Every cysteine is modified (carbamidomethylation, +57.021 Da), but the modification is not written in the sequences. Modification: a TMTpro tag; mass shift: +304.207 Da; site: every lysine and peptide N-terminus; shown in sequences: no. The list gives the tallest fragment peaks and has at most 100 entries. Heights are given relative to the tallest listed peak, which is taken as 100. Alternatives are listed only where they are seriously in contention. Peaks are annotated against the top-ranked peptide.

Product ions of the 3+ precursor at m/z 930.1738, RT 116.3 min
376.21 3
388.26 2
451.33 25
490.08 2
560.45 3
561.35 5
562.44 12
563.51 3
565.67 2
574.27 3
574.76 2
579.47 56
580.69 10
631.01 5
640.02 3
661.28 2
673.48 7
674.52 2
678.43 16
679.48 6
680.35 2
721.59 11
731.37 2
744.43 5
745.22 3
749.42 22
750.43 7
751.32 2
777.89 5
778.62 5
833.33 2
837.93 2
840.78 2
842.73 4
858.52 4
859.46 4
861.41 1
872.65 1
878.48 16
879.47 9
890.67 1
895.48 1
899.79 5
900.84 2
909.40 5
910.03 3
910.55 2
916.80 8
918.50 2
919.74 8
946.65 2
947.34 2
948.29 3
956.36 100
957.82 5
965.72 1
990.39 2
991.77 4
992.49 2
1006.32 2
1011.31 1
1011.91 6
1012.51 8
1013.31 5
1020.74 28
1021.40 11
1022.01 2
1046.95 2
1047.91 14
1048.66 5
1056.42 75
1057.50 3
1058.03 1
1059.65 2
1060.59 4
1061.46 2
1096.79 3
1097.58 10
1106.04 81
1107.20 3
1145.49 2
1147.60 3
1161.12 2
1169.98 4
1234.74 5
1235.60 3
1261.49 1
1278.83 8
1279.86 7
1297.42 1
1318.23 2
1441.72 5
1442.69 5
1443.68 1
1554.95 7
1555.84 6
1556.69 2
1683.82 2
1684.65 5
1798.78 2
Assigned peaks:
- 451.33: y_1
- 579.47: y_2
- 678.43: y_3
- 749.42: y_4
- 878.48: y_5
- 991.77: y_6
- 1234.74: y_8
- 376.21: b_1
- 560.45: b_3
- 673.48: b_4
- 744.43: b_5
- 858.52: b_6
- 1060.59: b_8
- 1147.60: b_9
- 1278.83: b_10
- 640.02: b_10 2+
- 1441.72: b_11
- 721.59: b_11 2+
- 1554.95: b_12
- 777.89: b_12 2+
- 1683.82: b_13
- 842.73: b_13 2+
- 956.36: b_15 2+
- 1020.74: b_16 2+
- 1056.42: b_17 2+
- 1106.04: b_18 2+
- 561.35: y_2-H2O
- 562.44: y_2-NH3
- 631.01: b_10-H2O 2+
- 563.51: y_2-NH3 M+1
- 674.52: b_4 M+1
- 679.48: y_3 M+1
- 750.43: y_4 M+1
- 879.47: y_5 M+1
- 1061.46: b_8 M+1
- 1235.60: y_8 M+1
- 1279.86: b_10 M+1
- 1442.69: b_11 M+1
- 1555.84: b_12 M+1
Leading candidate: ALALANSDSMYIENLEAVQK (confidence 99%)
Modified residues: only the fixed ones; Calculated monoisotopic mass: 2787.4974 Da; Share of listed intensity explained: 74%; Neutral mass: 2787.500 Da

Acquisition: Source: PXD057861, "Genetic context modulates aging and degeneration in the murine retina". Species sampled: Mus musculus. Sample conditions: material: retina; mixed conditions: nine mouse strains at 4, 12 and 18 months, both sexes, plus pooled carrier channel. Protein digestion was performed with trypsin. The mass spectrometer used was Orbitrap Eclipse, with CID as the fragmentation method. Fragment masses are of low resolution, good to about 0.5 m/z.